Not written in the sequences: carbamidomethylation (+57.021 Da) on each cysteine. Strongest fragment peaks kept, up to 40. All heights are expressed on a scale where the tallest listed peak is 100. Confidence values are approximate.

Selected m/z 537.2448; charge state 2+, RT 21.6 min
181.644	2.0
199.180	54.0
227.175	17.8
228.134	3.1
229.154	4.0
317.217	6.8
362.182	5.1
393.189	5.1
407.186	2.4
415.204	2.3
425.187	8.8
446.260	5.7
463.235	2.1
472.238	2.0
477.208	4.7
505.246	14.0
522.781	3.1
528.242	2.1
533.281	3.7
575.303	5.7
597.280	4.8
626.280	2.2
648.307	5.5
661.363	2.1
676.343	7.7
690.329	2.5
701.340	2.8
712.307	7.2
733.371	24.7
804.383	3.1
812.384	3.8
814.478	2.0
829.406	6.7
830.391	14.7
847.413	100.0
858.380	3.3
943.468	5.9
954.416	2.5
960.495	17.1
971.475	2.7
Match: [Gln->pyro-Glu]-QIHDFM[Oxidation]QR, fairly confident, 90%
PTMs: cyclisation to pyroglutamate on the N-terminus and oxidation on M6
Precursor error: -0.9 ppm
Taxon: Saccharomyces cerevisiae
Order not shown by the fragments: Q1-I2, F5-R8
Ion assignments: 362.182 b3 | 393.189 y6-CH4SO++ | 425.187 y6++ | 477.208 b4 | 505.246 p-CH4SO++ | 528.242 p-H2O++ | 533.281 y4-CH4SO | 597.280 y4 | 648.307 y5-CH4SO | 712.307 y5

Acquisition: The specimen is from Saccharomyces cerevisiae. Conditions of this sample: strain: BY4741; material: isolated vacuoles; genotype: wild type; time: stationary phase. Proteins were cut into peptides with trypsin. Instrument and fragmentation method: Orbitrap Eclipse, HCD.